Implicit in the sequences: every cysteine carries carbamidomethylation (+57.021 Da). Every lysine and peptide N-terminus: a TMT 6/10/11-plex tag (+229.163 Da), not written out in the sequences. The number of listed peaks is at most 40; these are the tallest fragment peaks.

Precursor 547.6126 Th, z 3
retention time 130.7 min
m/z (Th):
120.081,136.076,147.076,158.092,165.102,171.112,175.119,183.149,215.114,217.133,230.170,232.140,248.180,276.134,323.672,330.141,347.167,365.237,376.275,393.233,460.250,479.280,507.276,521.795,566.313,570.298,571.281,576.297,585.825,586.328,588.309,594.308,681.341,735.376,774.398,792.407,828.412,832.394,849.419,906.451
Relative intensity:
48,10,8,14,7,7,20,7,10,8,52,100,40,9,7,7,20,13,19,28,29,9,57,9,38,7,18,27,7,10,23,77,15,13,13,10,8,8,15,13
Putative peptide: YNSPTNFQIDGR - 99%
Calculated mass: 1639.8157 Da | Error: +0.2 ppm | Explained intensity: 82% | Bonds covered: 10 of 11 | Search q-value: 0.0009 | Neutral mass: 1639.816 Da | Stretches of unproven order: P4-T5
Annotated peaks: imm(F) = 120.081, imm(Y) = 136.076, y1-17 = 158.092, y1 = 175.119, y2-17 = 215.114, tag ion = 230.170, y2 = 232.140, internal FQ = 276.134, y3-17 = 330.141, y3 = 347.167, a1 = 365.237, b1 = 393.233, y4 = 460.250, a2 = 479.280, b2 = 507.276, a3 = 566.313, y5-18 = 570.298, y5-17 = 571.281, b3-18 = 576.297, y5 = 588.309, b3 = 594.308, y6 = 735.376, b5-18 = 774.398, b5 = 792.407, y7-17 = 832.394, y7 = 849.419, b6 = 906.451

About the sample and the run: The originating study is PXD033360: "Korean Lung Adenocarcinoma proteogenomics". The sample was obtained from Homo sapiens. The sample: material: lung tissue; clinical group: never-smoker lung adenocarcinoma without EGFR or ALK alteration; extract: tryptic peptides, high-pH reversed-phase fraction, global proteome; fraction: 12. The peptides come from proteins digested with trypsin. Which instrument and fragmentation? Q Exactive and HCD.